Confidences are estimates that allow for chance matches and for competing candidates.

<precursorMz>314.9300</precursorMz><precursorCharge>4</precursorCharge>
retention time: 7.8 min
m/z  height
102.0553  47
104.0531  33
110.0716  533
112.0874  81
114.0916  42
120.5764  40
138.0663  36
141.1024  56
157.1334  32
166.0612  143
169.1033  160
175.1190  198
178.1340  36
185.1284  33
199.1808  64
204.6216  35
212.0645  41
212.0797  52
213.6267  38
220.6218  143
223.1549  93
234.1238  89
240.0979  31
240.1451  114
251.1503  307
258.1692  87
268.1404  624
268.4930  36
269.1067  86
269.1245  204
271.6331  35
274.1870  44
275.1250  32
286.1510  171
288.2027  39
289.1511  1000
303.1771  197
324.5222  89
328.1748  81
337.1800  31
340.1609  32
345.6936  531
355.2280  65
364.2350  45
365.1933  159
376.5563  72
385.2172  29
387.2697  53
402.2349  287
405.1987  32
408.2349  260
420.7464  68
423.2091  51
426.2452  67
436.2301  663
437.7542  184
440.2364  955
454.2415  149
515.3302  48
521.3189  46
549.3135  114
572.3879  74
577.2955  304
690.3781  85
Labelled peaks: 175.1190 y1 +R | 303.1771 y2 +Q | 440.2364 y3 +H | 220.6218 y3++ | 577.2955 y4 +H | 289.1511 y4++ | 690.3781 y5 +L | 345.6936 y5++ | 402.2349 y6++ +L | 268.4930 y6+++ | 437.7542 y7++ +A | 324.5222 y8+++ +P | 376.5563 y9+++ +R | 286.1510 b2 +ER | 454.2415 b4 +PA | 423.2091 y3-NH3 | 337.1800 y5-NH3++ | 268.1404 b2-H2O | 269.1245 b2-NH3 | 365.1933 b3-H2O | 436.2301 b4-H2O | 549.3135 b5-H2O | 102.0553 a1 | 426.2452 a4 | 157.1334 internal-AL-CO | 185.1284 internal-AL | 223.1549 internal-LH-CO | 251.1503 internal-LH | 275.1250 internal-HH | 364.2350 internal-LLH | 110.0716 H immonium | 112.0874 R-NH3 immonium
Top hit: ERPALLHHQR [99%]
Molecular formula: C54H89N21O14
Theoretical neutral mass: 1255.6898 Da
Matched intensity: 78%
Backbone bonds with an ion: 9 of 9
Source protein: Zinc finger protein 324B (ZNF324B, Q6AW86)
Protein's organism: Homo sapiens
Observed mass: 1255.691 Da
Order not shown by the fragments: none

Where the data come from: Sampled organism(s): Homo sapiens. The sample: strain: U2OS; material: cells; method: Q Exactive HF; fraction: F5. The peptides come from proteins digested with trypsin. For these spectra the fragmentation method was HCD.